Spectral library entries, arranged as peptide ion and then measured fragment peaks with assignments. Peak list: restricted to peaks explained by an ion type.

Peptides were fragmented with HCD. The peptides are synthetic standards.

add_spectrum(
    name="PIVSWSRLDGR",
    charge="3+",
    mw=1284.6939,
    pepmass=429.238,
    peaks=[(159.09, 6, "imm. W"), (175.12, 8, "y1"), (183.15, 62, "a2"), (185.16, 9, "int. IV-CO"), (211.14, 15, "b2"), (213.16, 4, "int. IV"), (232.14, 64, "y2"), (246.12, 4, "int. SW-CO"), (274.12, 6, "int. SW"), (445.24, 6, "y7++"), (486.27, 11, "int. IVSW"), (488.75, 22, "y8++"), (529.28, 9, "y9-H2O++"), (538.29, 100, "y9++"), (585.82, 5, "y10-H2O++"), (586.32, 6, "y10-NH3++"), (594.83, 59, "y10++"), (686.36, 9, "y6-NH3"), (872.44, 5, "y7-NH3"), (959.48, 11, "y8-NH3")]
)
Probability correct: 99%

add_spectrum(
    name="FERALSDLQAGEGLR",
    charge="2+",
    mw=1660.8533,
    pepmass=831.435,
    peaks=[(175.12, 19, "y1"), (201.12, 3, "int. LS"), (328.20, 3, "y3-NH3"), (345.22, 29, "y3"), (433.22, 15, "b3"), (487.23, 5, "b4-NH3"), (602.32, 9, "y6"), (617.34, 3, "b5"), (684.87, 4, "y13-NH3++"), (693.38, 48, "y13++"), (704.37, 4, "b6"), (730.39, 6, "y7"), (819.40, 100, "b7"), (822.43, 56, "p-H2O++"), (822.93, 68, "p-NH3++"), (843.47, 93, "y8"), (932.48, 5, "b8"), (958.50, 6, "y9"), (1045.54, 14, "y10"), (1060.54, 5, "b9"), (1158.61, 7, "y11"), (1229.65, 17, "y12"), (1317.65, 23, "b12"), (1487.75, 6, "b14"), (1488.75, 7, "b14 13C")]
)
Probability correct: 99%

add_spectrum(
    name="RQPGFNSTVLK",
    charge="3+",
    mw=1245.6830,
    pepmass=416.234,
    peaks=[(112.09, 9, "imm. R-NH3"), (120.08, 100, "imm. F"), (129.10, 94, "y1-H2O"), (130.09, 32, "y1-NH3"), (147.11, 44, "y1"), (257.17, 11, "a2"), (260.20, 25, "y2"), (268.14, 7, "b2-NH3"), (285.17, 71, "b2"), (359.27, 8, "y3"), (411.25, 17, "a4"), (422.22, 6, "b4-NH3"), (439.24, 53, "b4"), (547.35, 7, "y5"), (558.31, 16, "a5"), (586.31, 9, "b5"), (661.39, 5, "y6")]
)
Probability correct: 99%

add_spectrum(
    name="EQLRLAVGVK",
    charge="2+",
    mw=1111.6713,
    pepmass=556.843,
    peaks=[(129.10, 13, "y1-H2O"), (130.09, 8, "y1-NH3"), (147.11, 31, "y1"), (228.17, 1, "y2-H2O"), (240.10, 2, "b2-H2O"), (246.18, 5, "y2"), (258.11, 2, "b2"), (303.20, 15, "y3"), (356.21, 2, "b6++"), (402.27, 6, "y4"), (425.25, 2, "b8-H2O++"), (434.26, 8, "b8++"), (473.31, 2, "y5"), (483.79, 3, "b9++"), (492.32, 19, "y9++"), (527.30, 2, "b4"), (547.84, 100, "p-H2O++"), (586.39, 3, "y6"), (640.38, 1, "b5"), (711.41, 7, "b6"), (742.49, 2, "y7"), (792.48, 2, "b7-H2O"), (810.48, 12, "b7"), (838.55, 2, "y8-NH3"), (849.49, 3, "b8-H2O"), (855.58, 4, "y8"), (867.51, 21, "b8"), (948.56, 3, "b9-H2O"), (966.57, 39, "b9")]
)
Probability correct: 99%